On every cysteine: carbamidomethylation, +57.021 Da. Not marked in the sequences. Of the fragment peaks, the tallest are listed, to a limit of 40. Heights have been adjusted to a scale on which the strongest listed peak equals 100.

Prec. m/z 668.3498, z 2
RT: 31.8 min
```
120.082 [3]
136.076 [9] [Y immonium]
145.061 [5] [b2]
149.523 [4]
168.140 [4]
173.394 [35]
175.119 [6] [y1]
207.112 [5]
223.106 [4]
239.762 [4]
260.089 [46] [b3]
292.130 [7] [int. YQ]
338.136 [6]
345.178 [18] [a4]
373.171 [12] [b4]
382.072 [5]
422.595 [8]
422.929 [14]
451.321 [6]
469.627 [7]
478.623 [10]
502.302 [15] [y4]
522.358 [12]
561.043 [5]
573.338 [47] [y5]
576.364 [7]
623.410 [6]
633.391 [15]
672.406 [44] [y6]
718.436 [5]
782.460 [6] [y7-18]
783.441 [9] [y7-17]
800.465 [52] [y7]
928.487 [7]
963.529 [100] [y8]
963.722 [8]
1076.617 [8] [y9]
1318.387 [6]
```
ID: SGDIYQVAEVVR 99%
Mods: none | Chemical formula: C58H94N16O20 | Monoisotopic mass: 1334.6830 Da | Mass error: +1.5 ppm | Bond coverage: 8 of 11 | Protein: RNA polymerase-binding transcription factor CarD (carD, A0A0D8FXJ4) | Position in protein: 98-109 | Species: Ferrimicrobium acidiphilum | Residues whose order the peaks leave open: S1-G2, E9-V11

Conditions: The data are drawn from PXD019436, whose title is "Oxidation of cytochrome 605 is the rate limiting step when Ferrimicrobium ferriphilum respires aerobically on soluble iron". Sample from Ferrimicrobium acidiphilum DSM 19497. Enzyme: trypsin. Spectra from Orbitrap Fusion, fragmentation method HCD.